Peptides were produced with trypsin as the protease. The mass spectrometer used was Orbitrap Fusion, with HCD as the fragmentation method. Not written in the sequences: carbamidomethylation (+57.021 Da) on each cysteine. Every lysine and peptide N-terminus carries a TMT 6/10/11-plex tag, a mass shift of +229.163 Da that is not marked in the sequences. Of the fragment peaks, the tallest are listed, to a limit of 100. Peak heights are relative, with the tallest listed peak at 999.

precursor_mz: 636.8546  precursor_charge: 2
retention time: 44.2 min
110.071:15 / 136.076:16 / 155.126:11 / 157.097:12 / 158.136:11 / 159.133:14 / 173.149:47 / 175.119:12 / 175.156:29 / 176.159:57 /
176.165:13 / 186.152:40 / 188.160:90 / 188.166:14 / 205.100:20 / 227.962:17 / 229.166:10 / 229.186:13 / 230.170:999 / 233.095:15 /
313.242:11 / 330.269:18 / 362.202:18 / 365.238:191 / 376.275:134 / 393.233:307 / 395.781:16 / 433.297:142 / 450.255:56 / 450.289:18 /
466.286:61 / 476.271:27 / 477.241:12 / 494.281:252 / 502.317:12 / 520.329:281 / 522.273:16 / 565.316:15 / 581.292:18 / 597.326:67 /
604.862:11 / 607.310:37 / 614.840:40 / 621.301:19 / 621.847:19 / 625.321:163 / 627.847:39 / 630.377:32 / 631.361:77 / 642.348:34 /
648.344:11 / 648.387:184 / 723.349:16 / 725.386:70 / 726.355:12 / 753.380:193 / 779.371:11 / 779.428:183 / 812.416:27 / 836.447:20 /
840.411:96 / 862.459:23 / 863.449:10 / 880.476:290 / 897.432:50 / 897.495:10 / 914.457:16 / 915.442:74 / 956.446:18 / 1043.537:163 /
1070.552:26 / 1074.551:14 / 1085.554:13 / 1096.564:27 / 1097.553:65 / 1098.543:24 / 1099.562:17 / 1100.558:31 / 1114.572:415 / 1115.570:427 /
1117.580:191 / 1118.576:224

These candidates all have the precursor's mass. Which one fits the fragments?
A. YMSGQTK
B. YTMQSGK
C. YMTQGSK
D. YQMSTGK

Choose B, YTMQSGK. Count the b and y ions that match: 4 for A, 12 for B, 8 for C and 6 for D.

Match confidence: 99%
Assigned peaks: 230.17 whole tag; 393.23 b1; 880.48 y6; 520.33 y3; 494.28 b2; 753.38 b4; 365.24 a1; 648.39 y4; 779.43 y5; 625.32 b3; 433.30 y2; 376.28 y1; 840.41 b5; 631.36 y4-NH3; 725.39 a4; 597.33 a3; 466.29 a2; 897.43 b6; 627.85 parent-H2O(2+); 607.31 b3-H2O; 630.38 y4-H2O; 812.42 a5; 476.27 b2-H2O; 862.46 y6-H2O; 205.10 int. TM-CO; 136.08 imm Y; 233.10 int. TM; 502.32 y3-H2O; 863.45 y6-NH3